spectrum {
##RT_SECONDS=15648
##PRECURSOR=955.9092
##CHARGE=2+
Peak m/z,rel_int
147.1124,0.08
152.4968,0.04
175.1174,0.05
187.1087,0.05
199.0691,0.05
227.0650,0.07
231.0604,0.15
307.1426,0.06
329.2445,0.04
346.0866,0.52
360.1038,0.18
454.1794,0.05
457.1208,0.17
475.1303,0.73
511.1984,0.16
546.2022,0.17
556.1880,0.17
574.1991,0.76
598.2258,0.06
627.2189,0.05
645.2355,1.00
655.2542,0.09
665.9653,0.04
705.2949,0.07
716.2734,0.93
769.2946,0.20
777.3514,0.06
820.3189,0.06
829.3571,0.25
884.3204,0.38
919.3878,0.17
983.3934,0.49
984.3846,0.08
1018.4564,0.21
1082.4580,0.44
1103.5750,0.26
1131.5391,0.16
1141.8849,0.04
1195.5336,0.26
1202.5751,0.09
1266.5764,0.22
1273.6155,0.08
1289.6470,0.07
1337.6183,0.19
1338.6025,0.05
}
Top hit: [Acetyl]-SDDDVAALVVDNGSGM[Oxidation]C[Carbamidomethyl]K
Estimated probability: 99%
Close rivals: nothing close
Modified residues: acetylation on the N-terminus, oxidation on M16 and carbamidomethylation on C17
Chemical formula: C75H123N21O33S2
Monoisotopic mass: 1909.8034 Da
Explained intensity: 91%
Bond coverage: 15 of 17
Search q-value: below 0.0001
Precursor neutral mass: 1909.804 Da
Order taken from the database: S1-D3
Marked peaks:
y1 147.1124
y2 307.1426
y3 454.1794
y4 511.1984
y5 598.2258
y6 655.2542
y7 769.2946
y8 884.3204
y9 983.3934
y10 1082.4580
y11 1195.5336
y12 1266.5764
y13 1337.6183
b3 360.1038
b4 475.1303
b5 574.1991
b6 645.2355
b7 716.2734
b8 829.3571
y7-CH4SO 705.2949
y8-CH4SO 820.3189
y9-CH4SO 919.3878
y10-CH4SO 1018.4564
y11-CH4SO 1131.5391
y12-CH4SO 1202.5751
y13-CH4SO 1273.6155
b2-H2O 227.0650
b4-H2O 457.1208
b5-H2O 556.1880
b6-H2O 627.2189
a5 546.2022
internal-DD 231.0604
internal-DDD 346.0866

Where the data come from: Source organism: Trichoplax sp. H2. Recorded for this sample: material: whole animals. Protein cleavage by trypsin. The peptide ions were fragmented by HCD; the mass spectrometer was Q Exactive.